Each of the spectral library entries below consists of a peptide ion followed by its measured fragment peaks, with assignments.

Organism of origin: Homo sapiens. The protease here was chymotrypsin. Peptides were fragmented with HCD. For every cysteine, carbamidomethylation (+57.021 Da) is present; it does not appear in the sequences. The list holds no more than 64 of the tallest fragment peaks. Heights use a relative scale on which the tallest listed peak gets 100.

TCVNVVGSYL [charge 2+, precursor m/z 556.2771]
119.082,3%;
132.102,21% [y1];
136.076,100% [immonium Y];
205.098,2%;
214.119,5% [int VN];
223.108,8% [int SY-28];
226.119,3% [int VGS-18];
234.091,2% [a2];
244.130,2% [int VGS];
251.069,2%;
251.103,6% [int SY];
260.107,2% [int CV];
262.086,13% [b2];
262.119,2%;
270.145,5%;
278.139,2%;
290.114,11% [int GSY-18];
295.166,38% [y2];
308.125,5% [int GSY];
313.188,8% [int VNV];
337.172,8%;
361.155,7% [b3];
361.188,2%;
365.682,3%;
374.150,5% [int CVN];
379.199,4%;
389.183,2%;
400.193,3%;
407.194,2% [int VGSY];
412.257,2% [int VNVV];
421.210,7% [y4-18];
439.221,2% [y4];
457.188,2% [b4-18];
467.728,2%;
473.219,5% [int CVNV];
475.198,12% [b4];
483.258,4%;
520.278,2% [y5-18];
529.245,3%;
538.290,5% [y5];
546.272,6% [a5];
572.288,2%;
574.267,40% [b5];
626.262,2%;
628.314,3%;
643.289,2%;
645.341,2% [a6];
655.325,3% [b6-18];
656.309,4% [b6-17];
673.335,9% [b6];
683.284,2%;
700.310,3%;
701.295,2%;
712.346,2% [b7-18];
713.332,2% [b7-17];
718.321,3%;
730.357,6% [b7];
772.368,2%;
781.368,4%;
782.353,5%;
799.378,10% [b8-18];
800.371,4%;
817.389,9% [b8];
962.441,2% [b9-18]
Match probability: 0.99

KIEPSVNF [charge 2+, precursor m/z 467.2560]
101.108,5% [a1];
120.081,100% [immonium F];
129.103,21%;
159.113,7% [int SV-28];
166.087,90% [y1];
167.082,6% [int PS-18];
185.093,13% [int PS];
187.108,5% [int SV];
188.071,8%;
195.113,7%;
200.071,8%;
213.124,19%;
214.119,8% [int VN];
217.098,6%;
221.093,15%;
224.176,4% [b2-18];
234.124,8%;
242.187,6% [b2];
245.093,11%;
246.077,28%;
255.158,4%;
262.119,5% [y2-18];
263.103,36% [y2-17];
264.164,5%;
266.151,17% [int PSV-18];
268.166,5%;
269.156,6% [b5-18^2+];
277.669,6%;
280.130,30% [y2];
284.161,26% [int PSV];
296.125,4%;
301.152,4% [int SVN];
304.693,4%;
316.167,6%;
325.224,10%;
336.193,4%;
343.235,5% [a3];
349.188,4%;
353.219,23% [b3-18];
367.199,7%;
367.235,7%;
371.230,48% [b3];
377.183,4%;
395.194,7%;
398.205,26% [int PSVN];
399.188,10%;
413.204,5% [int EPSV];
464.252,4%;
500.252,5%;
509.310,4%;
527.247,4%;
537.304,46% [b5-18];
546.257,16% [y5-17];
555.315,67% [b5];
563.284,14% [y5];
608.378,8%;
626.388,14% [a6];
636.373,15% [b6-18];
654.383,50% [b6];
733.389,4%;
750.415,4% [b7-18];
751.400,14% [b7-17];
768.426,25% [b7];
769.413,21%
Match probability: 0.99

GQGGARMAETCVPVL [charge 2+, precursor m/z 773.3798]
132.281,2%;
133.043,2% [immonium C(cam)];
135.391,3%;
135.502,1%;
169.134,30% [int VP-28];
173.129,2%;
178.314,2%;
186.088,3% [b2];
197.129,50% [int VP];
199.181,2%;
201.124,3%;
215.140,1%;
227.176,2%;
231.171,5% [y2];
262.086,2% [int TC];
270.146,1%;
310.214,3% [y3-18];
328.224,68% [y3];
361.155,1% [int TCV];
427.293,3% [y4];
471.218,2% [b10-18^2+];
479.732,1%;
480.225,1% [b10^2+];
488.737,3%;
497.217,1%;
505.729,5%;
514.734,4%;
527.270,1% [b6];
546.242,1%;
551.234,5% [b11-18^2+];
555.263,1%;
560.239,5% [b11^2+];
563.261,2%;
590.844,2%;
594.768,1%;
595.776,2%;
599.760,1%;
600.768,2% [b12-18^2+];
608.766,3%;
609.773,3% [b12^2+];
612.795,3%;
641.368,1%;
641.869,2%;
644.302,2%;
649.295,1% [b13-18^2+];
658.301,5%;
673.310,2%;
729.348,3% [b8];
741.901,3%;
754.953,1%;
858.391,9% [b9];
941.428,2% [b10-18];
959.438,6% [b10];
1028.460,9%;
1033.458,2%;
1091.475,3% [a11];
1117.496,1%;
1119.470,18% [b11];
1127.529,2%;
1190.543,76% [a12];
1200.528,1% [b12-18];
1217.704,1%;
1218.538,100% [b12];
1360.674,1% [y13]
Match probability: 0.99

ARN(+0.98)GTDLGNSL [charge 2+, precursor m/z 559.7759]
129.103,26%;
132.102,22% [y1];
157.061,7%;
167.046,4%;
172.072,8% [int GN];
173.129,13%;
174.088,4% [int NS-28];
201.124,21% [y2-18];
202.083,16% [int NS];
204.135,3%;
211.119,6% [b2-17];
214.083,3%;
215.140,3%;
219.135,50% [y2];
228.146,5% [b2];
229.119,4% [int DL];
241.094,6% [int GNS-18];
242.078,4%;
243.135,4%;
259.104,9% [int GNS];
270.146,10%;
298.141,5%;
315.167,9% [y3-18];
316.151,11% [y3-17];
327.167,15%;
333.178,3% [y3];
343.173,3% [b3];
351.184,6%;
355.162,8%;
365.181,4% [b7^2+];
372.189,10% [y4-18];
373.173,7% [y4-17];
384.687,3% [b8-18^2+];
393.692,4% [b8^2+];
450.714,6% [b9^2+];
471.719,6%;
476.219,4%;
485.225,18% [b10-18^2+];
486.257,4% [y5-17];
494.230,27% [b10^2+];
501.243,7% [b5];
519.256,5%;
527.769,3%;
528.261,12%;
542.259,6%;
550.772,17% [precursor-18^2+];
598.260,5% [b6-18];
616.270,100% [b6];
673.291,5%;
701.359,4% [a7];
711.344,3% [b7-18];
729.354,66% [b7];
746.381,4%;
758.381,7% [a8];
768.365,3% [b8-18];
786.376,81% [b8];
803.403,15%;
872.424,13% [a9];
883.394,3% [b9-17];
900.419,88% [b9];
959.456,8% [a10];
969.440,12% [b10-18];
970.431,6% [b10-17];
987.451,18% [b10]
Match probability: 0.98